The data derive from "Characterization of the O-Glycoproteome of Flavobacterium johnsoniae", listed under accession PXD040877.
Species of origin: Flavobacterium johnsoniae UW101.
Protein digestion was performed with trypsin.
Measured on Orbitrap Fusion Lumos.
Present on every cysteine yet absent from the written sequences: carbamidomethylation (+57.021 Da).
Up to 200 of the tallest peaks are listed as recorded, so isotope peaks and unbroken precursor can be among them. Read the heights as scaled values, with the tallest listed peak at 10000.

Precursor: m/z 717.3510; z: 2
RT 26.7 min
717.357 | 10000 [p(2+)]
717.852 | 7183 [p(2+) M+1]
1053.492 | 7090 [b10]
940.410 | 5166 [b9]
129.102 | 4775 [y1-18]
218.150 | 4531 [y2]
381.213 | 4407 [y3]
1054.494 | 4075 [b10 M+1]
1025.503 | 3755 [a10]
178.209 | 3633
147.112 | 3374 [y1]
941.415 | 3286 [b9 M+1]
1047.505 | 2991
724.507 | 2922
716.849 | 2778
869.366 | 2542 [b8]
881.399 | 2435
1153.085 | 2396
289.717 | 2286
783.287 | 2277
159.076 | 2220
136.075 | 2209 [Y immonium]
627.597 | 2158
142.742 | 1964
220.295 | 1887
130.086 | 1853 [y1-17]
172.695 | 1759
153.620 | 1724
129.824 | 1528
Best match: (+26)-ENARGEADAIYAK
Certainty: less likely, 30%